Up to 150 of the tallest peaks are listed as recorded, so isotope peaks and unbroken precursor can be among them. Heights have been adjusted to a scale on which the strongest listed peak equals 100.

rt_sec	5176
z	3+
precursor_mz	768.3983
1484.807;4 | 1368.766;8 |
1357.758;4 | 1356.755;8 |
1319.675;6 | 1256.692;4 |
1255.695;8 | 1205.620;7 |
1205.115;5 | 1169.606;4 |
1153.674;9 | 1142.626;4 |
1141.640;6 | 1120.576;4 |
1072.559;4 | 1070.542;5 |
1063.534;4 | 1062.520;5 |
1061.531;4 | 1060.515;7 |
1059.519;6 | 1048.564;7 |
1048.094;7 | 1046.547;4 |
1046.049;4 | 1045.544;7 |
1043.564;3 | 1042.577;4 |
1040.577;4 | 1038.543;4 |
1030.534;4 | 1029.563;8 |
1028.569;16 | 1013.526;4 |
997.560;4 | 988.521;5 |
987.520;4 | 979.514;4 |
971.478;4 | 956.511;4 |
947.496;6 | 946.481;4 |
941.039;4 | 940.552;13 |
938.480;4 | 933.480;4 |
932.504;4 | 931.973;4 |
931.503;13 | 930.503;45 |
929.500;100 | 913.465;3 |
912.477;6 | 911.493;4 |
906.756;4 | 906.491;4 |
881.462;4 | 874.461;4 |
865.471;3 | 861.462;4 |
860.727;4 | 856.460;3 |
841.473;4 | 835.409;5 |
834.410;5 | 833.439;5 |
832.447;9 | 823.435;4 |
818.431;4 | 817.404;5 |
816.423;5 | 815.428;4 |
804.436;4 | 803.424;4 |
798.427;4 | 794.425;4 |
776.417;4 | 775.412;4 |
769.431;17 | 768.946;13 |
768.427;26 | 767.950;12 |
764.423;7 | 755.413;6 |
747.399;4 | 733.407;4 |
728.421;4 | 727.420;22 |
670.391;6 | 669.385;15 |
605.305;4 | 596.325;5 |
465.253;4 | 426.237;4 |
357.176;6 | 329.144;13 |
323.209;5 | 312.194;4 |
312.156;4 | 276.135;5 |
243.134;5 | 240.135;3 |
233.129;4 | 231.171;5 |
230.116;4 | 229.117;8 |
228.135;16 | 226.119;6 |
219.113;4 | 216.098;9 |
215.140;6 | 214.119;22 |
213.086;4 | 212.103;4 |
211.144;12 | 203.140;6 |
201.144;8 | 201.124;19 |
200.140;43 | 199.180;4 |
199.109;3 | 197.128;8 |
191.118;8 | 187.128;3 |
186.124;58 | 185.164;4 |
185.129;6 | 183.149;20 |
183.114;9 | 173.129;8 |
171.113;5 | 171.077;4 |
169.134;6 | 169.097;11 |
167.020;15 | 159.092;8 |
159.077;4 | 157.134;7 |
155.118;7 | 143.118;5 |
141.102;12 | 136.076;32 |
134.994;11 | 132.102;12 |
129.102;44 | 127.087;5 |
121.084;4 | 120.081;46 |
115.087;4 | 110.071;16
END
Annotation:
669.385: y_5+
832.447: y_6+
929.500: y_7+
465.253: y_7++
1028.569: y_8+
1141.640: y_9+
1255.695: y_10+
1356.755: y_11+
1484.807: y_12+
1045.544: y_17++
214.119: b_2+
329.144: b_3+
815.428: y_6-NH3+
912.477: y_7-NH3+
979.514: y_16-NH3++
186.124: a_2+
764.423: int PYPRIH
110.071: immonium H
120.081: immonium F
136.076: immonium Y
121.084: immonium F isotope
187.128: a_2+ isotope
670.391: y_5+ isotope
930.503: y_7+ isotope
931.503: y_7+ 2nd isotope
932.504: y_7+ 3rd isotope
1046.049: y_17++ isotope
1046.547: y_17++ 2nd isotope
1256.692: y_10+ isotope
1357.758: y_11+ isotope
Sequence: NVDLTEFQTNLVPYPRIHF - 99%
Elemental formula: C107H159N27O30 | Precursor mass error: -0.7 ppm | Bonds covered: 10 of 18 | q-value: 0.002 | Precursor neutral mass: 2302.173 Da

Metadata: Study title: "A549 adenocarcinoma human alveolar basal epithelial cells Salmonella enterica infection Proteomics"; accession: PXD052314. Species in the dataset: Escherichia coli and Homo sapiens. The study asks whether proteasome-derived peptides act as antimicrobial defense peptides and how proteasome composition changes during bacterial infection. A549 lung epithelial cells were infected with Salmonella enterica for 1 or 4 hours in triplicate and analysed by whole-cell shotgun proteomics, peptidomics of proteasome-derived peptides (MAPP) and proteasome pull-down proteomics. Sample conditions: strain: A549; material: cells. Protease treatment was omitted before the peptides were measured. Instrument and fragmentation method: Orbitrap Exploris 480, HCD.